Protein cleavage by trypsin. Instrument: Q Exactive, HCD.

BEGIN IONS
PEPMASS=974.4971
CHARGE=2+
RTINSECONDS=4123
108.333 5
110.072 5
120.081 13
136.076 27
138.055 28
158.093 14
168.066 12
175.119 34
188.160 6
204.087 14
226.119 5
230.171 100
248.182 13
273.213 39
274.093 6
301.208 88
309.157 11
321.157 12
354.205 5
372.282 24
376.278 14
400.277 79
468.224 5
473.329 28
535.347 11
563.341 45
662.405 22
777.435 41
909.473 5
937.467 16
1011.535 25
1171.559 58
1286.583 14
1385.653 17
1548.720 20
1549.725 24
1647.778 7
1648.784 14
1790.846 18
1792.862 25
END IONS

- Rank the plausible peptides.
  (tmt)-AVYVDC(cam)PAGTLSFYR (high)

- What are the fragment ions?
  120.081: F immonium
136.076: Y immonium
158.093: y1-NH3
175.119: y1
226.119: internal PAG
230.171: intact tag
273.213: a1
301.208: b1
321.157: y2-NH3
372.282: a2
400.277: b2
468.224: y3-NH3
535.347: a3
563.341: b3
662.405: b4
777.435: b5
909.473: a6
937.467: b6
1011.535: y9
1171.559: y10
1286.583: y11
1385.653: y12
1548.720: y13
1549.725: y13 M+1
1647.778: y14